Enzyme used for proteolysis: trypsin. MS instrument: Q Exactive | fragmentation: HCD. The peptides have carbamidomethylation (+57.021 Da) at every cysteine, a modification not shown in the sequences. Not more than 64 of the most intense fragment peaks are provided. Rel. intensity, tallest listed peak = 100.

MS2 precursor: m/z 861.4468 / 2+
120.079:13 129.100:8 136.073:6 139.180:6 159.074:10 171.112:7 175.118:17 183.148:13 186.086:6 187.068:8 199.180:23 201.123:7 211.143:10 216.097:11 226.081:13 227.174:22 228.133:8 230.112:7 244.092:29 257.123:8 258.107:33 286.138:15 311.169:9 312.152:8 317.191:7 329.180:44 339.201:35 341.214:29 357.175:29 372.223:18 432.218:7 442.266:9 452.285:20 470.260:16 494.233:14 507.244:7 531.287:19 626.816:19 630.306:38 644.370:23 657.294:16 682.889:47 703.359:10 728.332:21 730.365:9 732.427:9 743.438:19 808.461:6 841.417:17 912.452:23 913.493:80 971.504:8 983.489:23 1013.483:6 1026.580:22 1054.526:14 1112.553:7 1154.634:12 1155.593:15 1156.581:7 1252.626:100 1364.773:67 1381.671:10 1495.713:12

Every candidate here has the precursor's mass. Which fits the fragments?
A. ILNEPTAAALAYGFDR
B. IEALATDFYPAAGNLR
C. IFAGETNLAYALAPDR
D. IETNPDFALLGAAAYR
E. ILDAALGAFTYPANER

Best fit: A

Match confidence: confident
Peak annotations:
m/z 120.079: imm(F)
m/z 136.073: imm(Y)
m/z 175.118: y1
m/z 199.180: a2
m/z 227.174: b2
m/z 341.214: b3
m/z 357.175: internal LNE
m/z 442.266: a4
m/z 470.260: b4
m/z 494.233: y4
m/z 626.816: y12 2+
m/z 657.294: y5
m/z 728.332: y6
m/z 841.417: y7
m/z 912.452: y8
m/z 983.489: y9
m/z 1054.526: y10
m/z 1252.626: y12
m/z 1381.671: y13
m/z 1495.713: y14